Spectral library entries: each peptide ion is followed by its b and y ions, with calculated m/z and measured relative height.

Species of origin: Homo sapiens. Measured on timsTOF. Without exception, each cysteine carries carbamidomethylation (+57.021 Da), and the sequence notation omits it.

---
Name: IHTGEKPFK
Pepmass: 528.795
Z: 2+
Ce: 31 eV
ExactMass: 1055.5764
mzs: [251.150, 409.219, 519.329, 538.262, 648.372, 666.357, 705.393, 806.441, 910.478, 943.500]
intensities: [861, 880, 449, 339, 550, 651, 917, 999, 367, 321]
label: ["b2", "b4", "y4", "b5", "y5", "b6", "y6", "y7", "b8", "y8"]

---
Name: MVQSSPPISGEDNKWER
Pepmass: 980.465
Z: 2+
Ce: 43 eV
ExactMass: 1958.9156
mzs: [359.175, 446.207, 533.239, 630.292, 732.379, 840.428, 1033.470, 1427.691]
intensities: [999, 796, 610, 707, 407, 495, 380, 345]
label: ["b3", "b4", "b5", "b6", "y5", "b8", "y8", "y12"]

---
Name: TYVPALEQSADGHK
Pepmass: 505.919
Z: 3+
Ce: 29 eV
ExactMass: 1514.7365
mzs: [265.118, 341.193, 436.199, 456.220, 527.257, 528.259, 532.277, 576.786, 614.289, 626.320, 645.361, 707.852, 742.348, 871.390, 984.474, 989.494, 1055.512, 1060.531]
intensities: [550, 646, 666, 510, 326, 442, 353, 768, 455, 285, 265, 646, 693, 347, 999, 340, 367, 367]
label: ["b2", "y3", "y8^2+", "y4", "y5", "y10^2+", "b5", "y11^2+", "y6", "y12^2+", "b6", "y13^2+", "y7", "y8", "y9", "b9", "y10", "b10"]

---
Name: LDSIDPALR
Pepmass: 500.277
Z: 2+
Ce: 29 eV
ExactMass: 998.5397
mzs: [229.118, 288.203, 316.150, 456.293, 571.320, 684.404, 712.351, 771.436, 886.463]
intensities: [55, 200, 101, 999, 760, 317, 66, 656, 475]
label: ["b2", "y2", "b3", "y4", "y5", "y6", "b7", "y7", "y8"]

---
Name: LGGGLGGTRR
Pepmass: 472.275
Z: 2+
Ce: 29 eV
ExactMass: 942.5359
mzs: [285.156, 331.220, 398.240, 432.268, 455.261, 489.289, 546.311, 613.330, 659.395, 716.416, 769.432, 773.438, 830.459]
intensities: [990, 403, 894, 473, 631, 456, 999, 806, 675, 526, 298, 570, 421]
label: ["b4", "y2", "b5", "y3", "b6", "y4", "y5", "b8", "y6", "y7", "b9", "y8", "y9"]

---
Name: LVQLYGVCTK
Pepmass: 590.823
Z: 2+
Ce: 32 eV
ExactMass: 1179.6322
mzs: [248.160, 341.218, 408.191, 454.302, 507.260, 564.281, 674.387, 727.344, 840.428, 968.487, 1034.534, 1067.555]
intensities: [368, 874, 513, 437, 335, 999, 378, 880, 493, 263, 260, 118]
label: ["y2", "b3", "y3", "b4", "y4", "y5", "b6", "y6", "y7", "y8", "b9", "y9"]